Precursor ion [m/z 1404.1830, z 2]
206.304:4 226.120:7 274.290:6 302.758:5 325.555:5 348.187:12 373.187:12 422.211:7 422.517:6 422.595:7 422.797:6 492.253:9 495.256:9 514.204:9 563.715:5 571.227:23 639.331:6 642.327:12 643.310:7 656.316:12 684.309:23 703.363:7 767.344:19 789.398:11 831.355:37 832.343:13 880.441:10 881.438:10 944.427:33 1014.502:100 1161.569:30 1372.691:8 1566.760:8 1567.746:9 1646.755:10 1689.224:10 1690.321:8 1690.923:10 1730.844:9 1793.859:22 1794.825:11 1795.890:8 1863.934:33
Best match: NDFHGLM[Oxidation]LPSIYEIFPQFFFNSK
Conf.: secure, 99%
Calculated mass: 2806.3465 Da | Error: +1.8 ppm | Explained intensity: 62% | Protein match: Larval serum protein 1 beta chain (Lsp1beta, P11996) | Protein positions: 150-172 | Species: Drosophila melanogaster | Observed mass: 2806.351 Da | Stretches of unproven order: N1-H4, M7-L8, P9-I11, Y12-I14, P16-Q17, N21-K23
Ion assignments: y3 = 348.187 | y4 = 495.256 | y5 = 642.327 | y6 = 789.398 | y8 = 1014.502 | y9 = 1161.569 | y12 = 1566.760 | y15 = 1863.934 | b4 = 514.204 | b5 = 571.227 | b6 = 684.309 | b8 = 944.427 | b15 = 1793.859 | b7-64 = 767.344 | a6 = 656.316 | internal PQ = 226.120 | internal FPQ = 373.187 | internal PSIYEI = 703.363

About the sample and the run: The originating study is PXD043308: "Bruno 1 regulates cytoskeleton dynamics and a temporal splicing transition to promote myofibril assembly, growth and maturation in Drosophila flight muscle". Species: Drosophila melanogaster. Dissected flight muscle (30 flies per sample) processed with iST kit (trypsin); peptides separated on 25 cm C18 nanoLC column, 100 min gradient; Q Exactive HF, data-dependent top-10 acquisition, label-free. Conditions of this sample: material: flight muscle. Proteolysis was carried out with trypsin. Acquisition details: instrument Q Exactive HF, fragmentation HCD.